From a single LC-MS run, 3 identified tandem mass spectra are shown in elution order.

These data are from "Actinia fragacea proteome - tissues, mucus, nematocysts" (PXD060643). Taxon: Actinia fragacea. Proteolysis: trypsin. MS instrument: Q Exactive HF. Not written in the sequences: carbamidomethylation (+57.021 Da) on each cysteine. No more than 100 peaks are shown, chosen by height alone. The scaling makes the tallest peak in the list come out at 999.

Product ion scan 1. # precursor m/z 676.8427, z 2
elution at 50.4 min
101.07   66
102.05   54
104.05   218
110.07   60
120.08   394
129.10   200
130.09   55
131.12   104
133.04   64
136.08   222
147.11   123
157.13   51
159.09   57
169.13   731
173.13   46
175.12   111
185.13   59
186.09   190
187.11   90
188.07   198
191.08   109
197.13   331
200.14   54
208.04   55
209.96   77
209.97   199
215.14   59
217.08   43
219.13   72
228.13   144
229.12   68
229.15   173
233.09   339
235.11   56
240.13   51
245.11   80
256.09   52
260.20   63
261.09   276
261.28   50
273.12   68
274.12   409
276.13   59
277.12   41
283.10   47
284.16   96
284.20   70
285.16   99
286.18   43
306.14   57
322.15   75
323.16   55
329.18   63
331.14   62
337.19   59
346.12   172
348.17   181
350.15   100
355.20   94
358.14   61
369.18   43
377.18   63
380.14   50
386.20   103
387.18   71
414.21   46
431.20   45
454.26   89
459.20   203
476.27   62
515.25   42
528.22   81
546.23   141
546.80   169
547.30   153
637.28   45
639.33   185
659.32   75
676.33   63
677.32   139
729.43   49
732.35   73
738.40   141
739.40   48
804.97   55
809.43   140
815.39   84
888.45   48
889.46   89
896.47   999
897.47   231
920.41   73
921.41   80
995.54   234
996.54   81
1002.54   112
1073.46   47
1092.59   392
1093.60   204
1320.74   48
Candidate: MEPVSAVYDTIK [very high]
Ions assigned:
102.05	imm(E)
104.05	imm(M)
129.10	y1-H2O
130.09	y1-NH3
136.08	imm(Y)
147.11	y1
233.09	a2
260.20	y2
261.09	b2
284.16	internal-PVS
355.20	internal-PVSA
358.14	b3
380.14	internal-YDT
454.26	internal-PVSAV
476.27	y4
546.80	y10^2
547.30	y10^2 isotope
639.33	y5
738.40	y6
739.40	y6 isotope
809.43	y7
896.47	y8
897.47	y8 isotope
995.54	y9
996.54	y9 isotope
1092.59	y10
1093.60	y10 isotope

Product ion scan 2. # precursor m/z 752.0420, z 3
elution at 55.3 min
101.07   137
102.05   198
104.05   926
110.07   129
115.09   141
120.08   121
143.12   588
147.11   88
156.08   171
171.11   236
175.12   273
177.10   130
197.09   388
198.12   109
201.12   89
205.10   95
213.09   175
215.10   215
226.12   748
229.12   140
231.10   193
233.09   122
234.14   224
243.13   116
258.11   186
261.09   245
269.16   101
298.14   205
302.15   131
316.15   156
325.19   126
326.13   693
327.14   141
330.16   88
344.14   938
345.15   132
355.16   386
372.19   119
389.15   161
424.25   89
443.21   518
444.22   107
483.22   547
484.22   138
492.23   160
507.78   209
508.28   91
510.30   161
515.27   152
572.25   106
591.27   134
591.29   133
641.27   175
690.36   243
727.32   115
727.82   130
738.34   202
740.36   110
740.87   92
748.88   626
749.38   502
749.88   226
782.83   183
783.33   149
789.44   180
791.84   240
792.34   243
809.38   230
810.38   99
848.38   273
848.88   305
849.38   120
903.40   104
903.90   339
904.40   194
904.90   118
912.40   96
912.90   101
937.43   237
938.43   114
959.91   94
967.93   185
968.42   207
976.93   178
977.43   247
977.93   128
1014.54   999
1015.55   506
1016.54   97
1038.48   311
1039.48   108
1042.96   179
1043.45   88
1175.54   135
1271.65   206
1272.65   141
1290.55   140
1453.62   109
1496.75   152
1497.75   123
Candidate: [+42.0106]-ATEVESVPQEQPQVVVEESK [very high]
Ions assigned:
101.07	imm(Q)
102.05	imm(E)
147.11	y1
197.09	b2-H2O
215.10	b2
234.14	y2
316.15	a3
325.19	internal-VPQ
326.13	b3-H2O
327.14	b3-H2O isotope
330.16	internal-TEV
344.14	b3
345.15	b3 isotope
355.16	internal-PQE
424.25	internal-PQVV
443.21	b4
444.22	b4 isotope
483.22	internal-PQEQ
484.22	internal-PQEQ isotope
492.23	y4
507.78	y9^2
508.28	y9^2 isotope
572.25	b5
641.27	b6-H2O
690.36	y6
748.88	y13^2
749.38	y13^2 isotope
749.88	y13^2 2nd isotope
789.44	y7
1014.54	y9
1015.55	y9 isotope
1016.54	y9 2nd isotope
1271.65	y11
1272.65	y11 isotope
1496.75	y13
1497.75	y13 isotope

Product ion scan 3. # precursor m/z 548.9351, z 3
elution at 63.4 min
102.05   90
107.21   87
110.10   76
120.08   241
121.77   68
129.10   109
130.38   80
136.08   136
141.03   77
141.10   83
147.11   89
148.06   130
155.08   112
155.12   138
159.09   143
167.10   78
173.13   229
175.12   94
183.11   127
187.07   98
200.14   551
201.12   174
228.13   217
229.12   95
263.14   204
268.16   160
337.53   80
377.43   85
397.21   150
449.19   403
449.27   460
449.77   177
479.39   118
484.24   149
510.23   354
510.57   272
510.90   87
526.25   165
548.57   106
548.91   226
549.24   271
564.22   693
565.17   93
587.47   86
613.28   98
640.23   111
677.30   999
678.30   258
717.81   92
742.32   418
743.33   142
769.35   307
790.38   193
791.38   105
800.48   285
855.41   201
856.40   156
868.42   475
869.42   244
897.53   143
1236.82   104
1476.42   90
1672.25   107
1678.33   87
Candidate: SPGEIEELILDNCR [very high]
Ions assigned:
102.05	imm(E)
175.12	y1
397.21	internal-PGEI
449.19	y3
484.24	b5
526.25	internal-PGEIE
564.22	y4
613.28	b6
677.30	y5
678.30	y5 isotope
742.32	b7
743.33	b7 isotope
790.38	y6
791.38	y6 isotope
855.41	b8
856.40	b8 isotope